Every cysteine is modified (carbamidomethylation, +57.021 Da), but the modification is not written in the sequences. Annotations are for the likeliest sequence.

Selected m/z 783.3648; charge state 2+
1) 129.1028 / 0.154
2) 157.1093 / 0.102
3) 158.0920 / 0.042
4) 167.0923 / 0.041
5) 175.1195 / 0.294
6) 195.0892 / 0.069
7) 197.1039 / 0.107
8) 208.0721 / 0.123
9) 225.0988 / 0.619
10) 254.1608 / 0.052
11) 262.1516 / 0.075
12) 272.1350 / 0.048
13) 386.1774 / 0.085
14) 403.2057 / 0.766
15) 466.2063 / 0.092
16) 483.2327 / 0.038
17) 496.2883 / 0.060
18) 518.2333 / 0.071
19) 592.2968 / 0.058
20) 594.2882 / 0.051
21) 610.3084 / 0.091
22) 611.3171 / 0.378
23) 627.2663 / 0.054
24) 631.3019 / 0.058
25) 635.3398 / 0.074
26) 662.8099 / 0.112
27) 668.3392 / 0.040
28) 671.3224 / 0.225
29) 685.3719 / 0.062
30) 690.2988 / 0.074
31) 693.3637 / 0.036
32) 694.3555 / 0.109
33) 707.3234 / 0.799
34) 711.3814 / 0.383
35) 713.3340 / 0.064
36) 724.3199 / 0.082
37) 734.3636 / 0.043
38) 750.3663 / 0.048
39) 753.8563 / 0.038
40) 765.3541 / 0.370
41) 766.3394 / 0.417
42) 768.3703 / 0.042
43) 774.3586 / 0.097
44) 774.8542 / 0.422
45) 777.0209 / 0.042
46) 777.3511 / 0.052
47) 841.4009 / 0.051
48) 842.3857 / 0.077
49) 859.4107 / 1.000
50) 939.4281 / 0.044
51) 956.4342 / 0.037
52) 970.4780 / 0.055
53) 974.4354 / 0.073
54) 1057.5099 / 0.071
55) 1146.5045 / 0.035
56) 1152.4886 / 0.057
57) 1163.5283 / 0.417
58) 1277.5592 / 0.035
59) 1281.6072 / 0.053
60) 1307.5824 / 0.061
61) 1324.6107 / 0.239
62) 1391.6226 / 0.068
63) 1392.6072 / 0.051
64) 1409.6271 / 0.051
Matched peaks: 157.1093 = y1-H2O; 158.0920 = y1-NH3; 175.1195 = y1; 197.1039 = a2; 225.0988 = b2; 272.1350 = y2-NH3; 386.1774 = y3-NH3; 403.2057 = y3; 483.2327 = internal PNRD; 518.2333 = y4; 592.2968 = b5; 662.8099 = y11-NH3++; 671.3224 = y11++; 690.2988 = b6-NH3; 707.3234 = b6; 774.3586 = precursor-H2O++; 774.8542 = precursor-NH3++; 841.4009 = y7-H2O; 842.3857 = y7-NH3; 859.4107 = y7; 956.4342 = y8-H2O; 974.4354 = y8; 1146.5045 = b10-NH3; 1163.5283 = b10; 1324.6107 = y11-NH3; 1391.6226 = b12
Candidate: SHPNRDPMIDNNR, probability 99%
PTMs: none; Chemical formula: C62H100N24O22S; Precursor error: -0.9 ppm; Cleavages seen: 6 of 12; Source protein: Protein arginine N-methyltransferase 5 (PRMT5, O14744); Measured neutral mass: 1564.715 Da; Cleavage: one end was not made by the enzyme

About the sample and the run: Sampled organism(s): Homo sapiens. Anti-Flag affinity gel immunoprecipitation from Panc-1 lysates, Flag-peptide elution, gel electrophoresis with silver stain, LC-MS/MS on Q Exactive Plus. Sample conditions: strain: Panc-1; material: pancreatic ductal adenocarcinoma cells; treatment: pull-down with bait Flag-PAI-1; extract: anti-Flag immunoprecipitate. Digest: trypsin. Peptides were fragmented with HCD and the spectra were recorded on Q Exactive Plus.